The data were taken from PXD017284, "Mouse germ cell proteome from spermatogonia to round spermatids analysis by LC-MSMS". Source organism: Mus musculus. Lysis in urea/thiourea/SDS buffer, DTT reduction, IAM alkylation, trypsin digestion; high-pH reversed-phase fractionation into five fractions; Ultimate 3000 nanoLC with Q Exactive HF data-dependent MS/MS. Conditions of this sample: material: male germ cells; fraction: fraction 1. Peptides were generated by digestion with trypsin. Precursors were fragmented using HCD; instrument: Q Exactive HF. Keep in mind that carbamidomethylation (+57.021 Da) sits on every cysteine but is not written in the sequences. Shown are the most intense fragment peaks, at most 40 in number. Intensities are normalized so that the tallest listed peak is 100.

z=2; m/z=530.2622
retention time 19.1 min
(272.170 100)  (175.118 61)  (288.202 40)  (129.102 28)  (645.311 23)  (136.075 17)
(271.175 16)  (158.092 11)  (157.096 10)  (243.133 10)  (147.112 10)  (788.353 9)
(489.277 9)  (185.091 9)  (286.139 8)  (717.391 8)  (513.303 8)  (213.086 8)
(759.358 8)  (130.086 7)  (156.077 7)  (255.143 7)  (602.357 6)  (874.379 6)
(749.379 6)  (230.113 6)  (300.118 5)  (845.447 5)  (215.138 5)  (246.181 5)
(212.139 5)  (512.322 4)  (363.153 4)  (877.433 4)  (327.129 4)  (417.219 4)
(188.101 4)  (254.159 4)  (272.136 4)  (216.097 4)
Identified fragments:
  175.118 y1
  272.170 y2
  788.353 b6
  158.092 y1-NH3
  254.159 y2-H2O
  255.143 y2-NH3
  212.139 b2-H2O
Plausible peptides:
* KTQWEDPR (prob. 0.90)
Modified residues: none; Formula: C46H70N14O15; Theoretical neutral mass: 1058.5145 Da; Bond coverage: 2 of 7; Taxon: Mus musculus
Further peaks fit a co-eluting peptide: SPDNPMNQR [z=2] - b2 185.091, b3 300.118, y3 417.219, y5 645.311, y6 759.358, y7 874.379